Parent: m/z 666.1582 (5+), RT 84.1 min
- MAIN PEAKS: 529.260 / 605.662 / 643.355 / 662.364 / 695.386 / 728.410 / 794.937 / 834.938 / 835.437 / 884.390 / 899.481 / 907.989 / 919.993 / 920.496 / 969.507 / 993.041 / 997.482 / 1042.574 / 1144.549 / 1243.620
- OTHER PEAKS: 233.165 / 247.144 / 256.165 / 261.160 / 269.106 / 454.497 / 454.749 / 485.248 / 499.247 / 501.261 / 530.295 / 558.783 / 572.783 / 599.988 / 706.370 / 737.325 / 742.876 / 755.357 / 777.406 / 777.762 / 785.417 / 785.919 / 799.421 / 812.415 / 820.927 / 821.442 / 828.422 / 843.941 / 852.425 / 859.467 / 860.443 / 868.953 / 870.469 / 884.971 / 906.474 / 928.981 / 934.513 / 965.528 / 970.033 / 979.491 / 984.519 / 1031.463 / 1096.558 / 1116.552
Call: FLMHPEELFVVGLPEGISLRRPNC(cam)FGIAK
How sure: probable
Competing matches: -
Mods: carbamidomethylation on C24
Theoretical neutral mass: 3325.7468 Da
Precursor error: +2.4 ppm
Intensity explained: 73%
Source protein: General transcription factor II-I repeat domain-containing protein 1 (GTF2IRD1, Q9UHL9)
Taxon: Homo sapiens
Neutral mass: 3325.755 Da
Residues the ladder does not order: F1-L2, M3-H4, P5-E6, G16-K29
Peak annotations:
- 605.662: y16 3+
- 1144.549: b9
- 907.989: y16 2+
- 662.364: y18 3+
- 997.482: b8
- 695.386: y19 3+
- 993.041: y18 2+
- 1243.620: b10
- 884.390: b7
- 643.355: y17 3+
- 728.410: y20 3+
- 529.260: b4
- 794.937: y14 2+
- 899.481: y16-NH3 2+
- 1042.574: y19 2+
- 1116.552: a9
- 233.165: a2
- 572.783: b9 2+
- 256.165: internal VVG
- 247.144: internal FV
- 499.247: b8 2+
- 261.160: b2
- 501.261: a4
- 859.467: y15 2+
- 755.357: b6
- 530.295: y14 3+
- 269.106: internal MH

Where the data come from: Species of origin: Homo sapiens. Sample details: strain: U2OS; treatment: hydroxyurea; time: 24 h; extract: His10-SUMO-2 conjugate purification (denaturing). Digested with trypsin. Precursor fragmentation: HCD.